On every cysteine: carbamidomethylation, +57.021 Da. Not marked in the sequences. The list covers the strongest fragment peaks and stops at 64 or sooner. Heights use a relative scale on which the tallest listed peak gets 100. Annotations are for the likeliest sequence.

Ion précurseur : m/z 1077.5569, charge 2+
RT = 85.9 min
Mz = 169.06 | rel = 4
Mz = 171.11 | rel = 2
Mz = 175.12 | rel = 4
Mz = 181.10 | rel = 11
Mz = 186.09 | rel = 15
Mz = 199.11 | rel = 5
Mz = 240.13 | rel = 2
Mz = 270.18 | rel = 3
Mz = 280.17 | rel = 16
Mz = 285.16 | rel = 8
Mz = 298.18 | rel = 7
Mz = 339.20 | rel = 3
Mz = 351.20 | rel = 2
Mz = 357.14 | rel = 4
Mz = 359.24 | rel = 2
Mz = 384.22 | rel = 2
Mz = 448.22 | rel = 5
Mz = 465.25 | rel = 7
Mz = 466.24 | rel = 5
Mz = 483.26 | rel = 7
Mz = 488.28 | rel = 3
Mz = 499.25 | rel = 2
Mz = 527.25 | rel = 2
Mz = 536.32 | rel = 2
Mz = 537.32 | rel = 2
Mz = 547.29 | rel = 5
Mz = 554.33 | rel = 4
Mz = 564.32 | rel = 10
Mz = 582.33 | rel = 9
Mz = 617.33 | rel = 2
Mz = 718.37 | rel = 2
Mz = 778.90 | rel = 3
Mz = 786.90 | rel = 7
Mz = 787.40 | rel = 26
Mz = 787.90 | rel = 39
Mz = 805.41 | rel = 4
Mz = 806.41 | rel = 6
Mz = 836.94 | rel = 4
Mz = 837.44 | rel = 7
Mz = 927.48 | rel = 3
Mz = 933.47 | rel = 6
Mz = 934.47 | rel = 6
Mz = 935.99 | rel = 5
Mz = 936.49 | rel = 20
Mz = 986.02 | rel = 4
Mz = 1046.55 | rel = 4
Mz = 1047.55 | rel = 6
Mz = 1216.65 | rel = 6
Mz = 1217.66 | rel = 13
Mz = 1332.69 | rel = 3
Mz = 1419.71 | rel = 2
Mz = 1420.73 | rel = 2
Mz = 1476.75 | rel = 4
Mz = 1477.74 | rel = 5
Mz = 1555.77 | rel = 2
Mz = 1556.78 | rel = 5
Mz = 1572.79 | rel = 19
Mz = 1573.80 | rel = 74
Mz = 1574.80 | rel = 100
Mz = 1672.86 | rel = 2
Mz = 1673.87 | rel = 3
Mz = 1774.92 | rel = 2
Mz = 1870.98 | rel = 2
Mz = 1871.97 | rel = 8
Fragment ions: [(169.06, "b2-NH3"), (175.12, "y1"), (186.09, "b2"), (280.17, "VPT-H2O internal"), (285.16, "b3"), (298.18, "VPT internal"), (357.14, "PGSD internal"), (359.24, "y3"), (465.25, "b5-H2O"), (483.26, "b5"), (488.28, "y4"), (527.25, "PGSDGL internal"), (554.33, "a6"), (564.32, "b6-H2O"), (582.33, "b6"), (617.33, "y5"), (718.37, "y6"), (786.90, "y15^2"), (787.40, "y7-H2O"), (805.41, "y7"), (806.41, "b9-NH3"), (933.47, "y8"), (934.47, "y8 iso1"), (1046.55, "y9"), (1216.65, "y11"), (1332.69, "b14-NH3"), (1419.71, "b15-NH3"), (1555.77, "y15-NH3"), (1572.79, "y15")]
Putative peptide: ANVPTVPGSDGLLQSTEEAIR
Posterior probability: 99%
Chemical formula: C91H152N26O34; Calculated monoisotopic mass: 2153.0964 Da; Intensity explained: 35%; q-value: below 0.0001

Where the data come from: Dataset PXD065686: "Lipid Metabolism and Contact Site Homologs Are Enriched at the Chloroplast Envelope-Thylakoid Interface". Source species: Lathyrus oleraceus. Conditions of this sample: material: chloroplast membrane fraction; extract: sucrose gradient membrane fraction, in-gel tryptic digest. The enzyme used for digestion was trypsin. Spectrometer: Orbitrap Eclipse.